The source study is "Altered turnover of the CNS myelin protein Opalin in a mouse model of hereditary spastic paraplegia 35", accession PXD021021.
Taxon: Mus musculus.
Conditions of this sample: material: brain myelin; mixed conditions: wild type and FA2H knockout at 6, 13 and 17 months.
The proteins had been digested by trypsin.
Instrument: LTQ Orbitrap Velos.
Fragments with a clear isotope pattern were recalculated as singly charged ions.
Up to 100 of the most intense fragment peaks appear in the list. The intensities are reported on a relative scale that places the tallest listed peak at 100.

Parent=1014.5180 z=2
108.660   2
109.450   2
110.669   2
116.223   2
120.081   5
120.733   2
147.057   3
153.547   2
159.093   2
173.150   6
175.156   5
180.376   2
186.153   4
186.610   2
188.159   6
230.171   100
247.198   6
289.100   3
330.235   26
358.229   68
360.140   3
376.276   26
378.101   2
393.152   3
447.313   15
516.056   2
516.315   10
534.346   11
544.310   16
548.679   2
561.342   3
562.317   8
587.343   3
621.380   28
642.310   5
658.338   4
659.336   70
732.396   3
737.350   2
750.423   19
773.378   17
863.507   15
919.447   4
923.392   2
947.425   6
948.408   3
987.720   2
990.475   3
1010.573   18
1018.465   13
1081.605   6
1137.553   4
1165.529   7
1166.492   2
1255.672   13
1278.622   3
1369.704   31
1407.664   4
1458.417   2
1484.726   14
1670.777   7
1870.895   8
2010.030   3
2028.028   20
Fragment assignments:
376.276 → y1 +K(tmt)
447.313 → y2 +A
534.346 → y3 +S
621.380 → y4 +S
750.423 → y5 +E
863.507 → y6 +L
1010.573 → y7 +F
1081.605 → y8 +A
1255.672 → y9 +C(pam)
1369.704 → y10 +N
1484.726 → y11 +N(deam)
358.229 → b1 +(tmt)-Q
544.310 → b2 +W
659.336 → b3 +N(deam)
773.378 → b4 +N
947.425 → b5 +C(pam)
1018.465 → b6 +A
1165.529 → b7 +F
1278.622 → b8 +L
1407.664 → b9 +E
642.310 → b3-NH3
330.235 → a1
516.315 → a2
990.475 → a6
2028.028 → p
120.081 → immonium F
159.093 → immonium W
230.171 → cleaved tag
Ranking:
1) (tmt)-QWN(deam)NC(pam)AFLESSAK(tmt)	99%
Calculated mass: 2027.0188 Da
Error: +1.3 ppm
Share of listed intensity explained: 83%
Cleavages seen: 12 of 12
From protein: Ras-related protein Rap-1b (Rap1b, Q99JI6)
Position in protein: 137-149